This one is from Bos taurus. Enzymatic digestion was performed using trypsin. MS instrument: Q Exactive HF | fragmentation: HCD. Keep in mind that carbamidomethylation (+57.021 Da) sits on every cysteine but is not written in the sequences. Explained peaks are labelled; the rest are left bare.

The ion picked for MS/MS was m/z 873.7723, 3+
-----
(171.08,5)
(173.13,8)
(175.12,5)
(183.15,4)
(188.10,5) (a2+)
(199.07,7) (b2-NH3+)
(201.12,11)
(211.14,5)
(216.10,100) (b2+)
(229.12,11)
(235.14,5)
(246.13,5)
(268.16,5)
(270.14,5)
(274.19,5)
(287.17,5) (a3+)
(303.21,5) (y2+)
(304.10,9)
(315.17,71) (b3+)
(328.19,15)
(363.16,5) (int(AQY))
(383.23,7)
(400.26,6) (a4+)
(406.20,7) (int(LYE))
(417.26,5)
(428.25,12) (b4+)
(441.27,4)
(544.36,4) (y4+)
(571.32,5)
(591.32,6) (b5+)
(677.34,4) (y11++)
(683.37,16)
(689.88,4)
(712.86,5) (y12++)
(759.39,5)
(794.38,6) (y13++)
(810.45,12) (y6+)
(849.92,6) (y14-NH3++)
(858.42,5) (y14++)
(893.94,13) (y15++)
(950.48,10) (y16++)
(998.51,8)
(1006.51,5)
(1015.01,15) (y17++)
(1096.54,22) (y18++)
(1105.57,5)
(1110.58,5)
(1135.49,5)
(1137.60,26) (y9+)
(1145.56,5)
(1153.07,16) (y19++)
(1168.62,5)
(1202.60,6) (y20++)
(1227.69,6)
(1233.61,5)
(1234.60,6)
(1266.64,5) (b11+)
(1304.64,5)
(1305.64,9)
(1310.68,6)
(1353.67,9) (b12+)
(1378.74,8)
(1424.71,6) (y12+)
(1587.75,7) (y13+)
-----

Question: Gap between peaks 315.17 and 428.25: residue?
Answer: The distance between the peaks is 113.08, which fits the residue mass of leucine or isoleucine (L/I), 113.08.

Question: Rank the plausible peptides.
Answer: TNVLYELAQYASEPTEHEQLRK - very high, 99%